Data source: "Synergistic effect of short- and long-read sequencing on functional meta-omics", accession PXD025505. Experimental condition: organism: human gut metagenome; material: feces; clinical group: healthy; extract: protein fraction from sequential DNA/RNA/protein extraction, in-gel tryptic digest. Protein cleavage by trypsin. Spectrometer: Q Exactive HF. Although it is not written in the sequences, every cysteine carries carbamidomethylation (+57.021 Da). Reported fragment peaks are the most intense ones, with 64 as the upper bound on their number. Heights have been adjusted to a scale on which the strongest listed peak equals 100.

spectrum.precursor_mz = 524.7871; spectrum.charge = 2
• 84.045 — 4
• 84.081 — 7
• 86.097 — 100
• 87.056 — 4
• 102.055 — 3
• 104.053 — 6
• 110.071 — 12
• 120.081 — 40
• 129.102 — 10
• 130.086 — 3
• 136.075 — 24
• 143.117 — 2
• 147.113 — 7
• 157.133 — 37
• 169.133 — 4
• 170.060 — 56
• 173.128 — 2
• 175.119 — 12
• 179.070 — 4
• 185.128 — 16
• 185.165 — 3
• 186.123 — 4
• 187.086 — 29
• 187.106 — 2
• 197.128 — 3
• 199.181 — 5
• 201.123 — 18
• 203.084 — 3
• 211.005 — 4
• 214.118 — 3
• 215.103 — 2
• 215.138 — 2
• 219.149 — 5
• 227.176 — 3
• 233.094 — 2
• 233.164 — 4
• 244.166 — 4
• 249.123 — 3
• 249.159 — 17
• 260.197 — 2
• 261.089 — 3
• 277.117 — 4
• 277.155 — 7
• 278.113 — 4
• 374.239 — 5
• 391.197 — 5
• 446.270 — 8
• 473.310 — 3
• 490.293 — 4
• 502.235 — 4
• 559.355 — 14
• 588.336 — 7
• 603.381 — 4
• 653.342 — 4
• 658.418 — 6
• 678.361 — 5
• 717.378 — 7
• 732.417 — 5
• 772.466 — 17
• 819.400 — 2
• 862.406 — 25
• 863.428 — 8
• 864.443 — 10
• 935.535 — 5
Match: ALFEDVNIK - 99%
Modified residues: none | Molecular formula: C48H77N11O15 | Calculated monoisotopic mass: 1047.5601 Da | Intensity explained: 42% | Backbone bonds with an ion: 7 of 8 | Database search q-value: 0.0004 | Order not shown by the fragments: A1-L2
Labelled peaks:
86.10 imm(L/I)
120.08 imm(F)
157.13 a2
185.13 b2
129.10 y1-H2O
864.44 y7
84.08 imm(K-NH3)
588.34 y5
147.11 y1
717.38 y6
374.24 y3
84.05 imm(E-H2O)
87.06 imm(N)
102.06 imm(E)
130.09 y1-NH3
473.31 y4
260.20 y2
Another precursor seems to contribute: IYNVIGTLR, 2+, precursor 524.81. Ions: y1 175.12, b2 277.16, b3 391.20, y4 446.27, y5 559.36, y7 772.47, y8 935.54